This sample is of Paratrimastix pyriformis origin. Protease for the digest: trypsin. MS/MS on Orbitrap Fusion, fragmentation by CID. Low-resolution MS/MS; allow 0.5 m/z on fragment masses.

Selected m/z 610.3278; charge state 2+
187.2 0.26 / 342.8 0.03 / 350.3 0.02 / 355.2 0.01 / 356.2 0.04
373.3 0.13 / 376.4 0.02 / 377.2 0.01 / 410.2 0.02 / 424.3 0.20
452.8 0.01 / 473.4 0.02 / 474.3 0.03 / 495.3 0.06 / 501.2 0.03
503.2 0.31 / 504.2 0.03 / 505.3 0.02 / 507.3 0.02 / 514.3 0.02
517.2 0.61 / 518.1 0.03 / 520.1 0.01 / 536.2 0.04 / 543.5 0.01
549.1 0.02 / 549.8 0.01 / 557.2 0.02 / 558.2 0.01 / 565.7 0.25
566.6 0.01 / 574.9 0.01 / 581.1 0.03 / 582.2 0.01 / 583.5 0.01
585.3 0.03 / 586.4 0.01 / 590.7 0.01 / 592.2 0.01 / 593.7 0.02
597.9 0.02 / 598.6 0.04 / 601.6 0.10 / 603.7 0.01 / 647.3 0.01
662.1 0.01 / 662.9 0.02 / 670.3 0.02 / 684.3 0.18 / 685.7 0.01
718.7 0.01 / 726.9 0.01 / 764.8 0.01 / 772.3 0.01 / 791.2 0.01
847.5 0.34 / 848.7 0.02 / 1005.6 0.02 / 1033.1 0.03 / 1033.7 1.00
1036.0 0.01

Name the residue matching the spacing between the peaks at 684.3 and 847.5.
Observed difference: 163.2. Matching residue: tyrosine (Y). Residue mass: 163.1.

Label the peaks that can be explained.
187.2 [y2] | 373.3 [y3] | 536.2 [y4] | 585.3 [b3] | 684.3 [b4] | 342.8 [b4(2+)] | 847.5 [b5] | 424.3 [b5(2+)] | 1033.7 [b6] | 517.2 [b6(2+)] | 565.7 [b7(2+)] | 356.2 [y3-NH3] | 601.6 [p-H2O(2+)] | 586.4 [b3 13C]

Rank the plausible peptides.
(+229.16)-FHAVYWPA [very high]